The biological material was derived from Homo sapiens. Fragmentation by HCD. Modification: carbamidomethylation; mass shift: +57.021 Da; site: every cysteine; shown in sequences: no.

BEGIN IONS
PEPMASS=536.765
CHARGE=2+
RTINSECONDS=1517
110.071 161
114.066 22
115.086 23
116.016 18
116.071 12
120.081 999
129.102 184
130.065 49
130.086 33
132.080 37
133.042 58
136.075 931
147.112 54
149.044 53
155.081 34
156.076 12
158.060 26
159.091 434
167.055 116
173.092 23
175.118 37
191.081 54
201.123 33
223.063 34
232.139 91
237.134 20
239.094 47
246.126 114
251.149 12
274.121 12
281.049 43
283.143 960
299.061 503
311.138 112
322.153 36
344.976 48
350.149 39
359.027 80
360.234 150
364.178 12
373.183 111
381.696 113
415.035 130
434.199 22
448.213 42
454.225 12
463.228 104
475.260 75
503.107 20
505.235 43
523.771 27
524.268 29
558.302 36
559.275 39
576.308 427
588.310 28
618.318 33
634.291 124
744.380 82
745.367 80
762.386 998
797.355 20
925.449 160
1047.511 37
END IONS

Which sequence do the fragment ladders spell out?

The precursor m/z of 536.765 at charge 2+ translates to a neutral mass of 1071.515 Da.

y series (read from the C-terminus; start 19.018, water plus a proton):
y1 147.112: +128.094 = K
y3 360.234: +213.122 = possibly G + R, or N + V
y4 475.260: +115.026 = D
y5 576.308: +101.048 = T
y6 762.386: +186.078 = W
y7 925.449: +163.063 = Y
Step from the final y ion to the whole peptide (MH+): 147.07 = F

So far the sequence reads FYWTD<gap 213.122>K, with masses in place of the unread parts.

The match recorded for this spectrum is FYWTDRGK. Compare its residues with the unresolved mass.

213.122: RG, 213.123 by calculation
Whole peptide: calculated 1071.514 Da, measured 1071.515.

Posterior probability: 99%
Peaks accounted for:
F immonium 120.08
y6 762.39
a2 283.14
Y immonium 136.08
W immonium 159.09
y5 576.31
y1-H2O 129.10
y7 925.45
y3 360.23
y6²⁺ 381.70
b2 311.14
y6-NH3²⁺ 373.18
y7²⁺ 463.23
y6-H2O 744.38
y6-NH3 745.37
y4 475.26
y1 147.11
int(YW) 350.15
y5-H2O 558.30
int(YW-CO) 322.15
y1-NH3 130.09
y7-H2O²⁺ 454.23